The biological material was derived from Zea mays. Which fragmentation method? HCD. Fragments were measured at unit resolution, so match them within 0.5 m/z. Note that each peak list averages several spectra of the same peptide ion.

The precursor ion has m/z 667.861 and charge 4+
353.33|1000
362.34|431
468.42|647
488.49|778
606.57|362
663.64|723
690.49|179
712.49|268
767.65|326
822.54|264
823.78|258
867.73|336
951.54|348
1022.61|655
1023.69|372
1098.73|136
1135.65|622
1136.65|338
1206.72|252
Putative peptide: RIQHSTVLYLNHAIADFAEALASK
Estimated confidence: 99%
Elemental formula: C120H190N34O35 | Calculated monoisotopic mass: 2667.4133 Da | Share of listed intensity explained: 74% | Cleavages seen: 10 of 23 | Order not fixed by the main ion series: R1-H4, S5-T6, N11-H12, D16-K24
Annotation: 362.34 = b6^2, 468.42 = b8^2, 488.49 = b12^3, 606.57 = b10^2, 712.49 = y20^3, 767.65 = b13^2, 822.54 = b7, 867.73 = y16^2, 951.54 = y9, 1022.61 = y10, 1023.69 = y10 isotope, 1098.73 = b9, 1135.65 = y11, 1136.65 = y11 isotope, 1206.72 = y12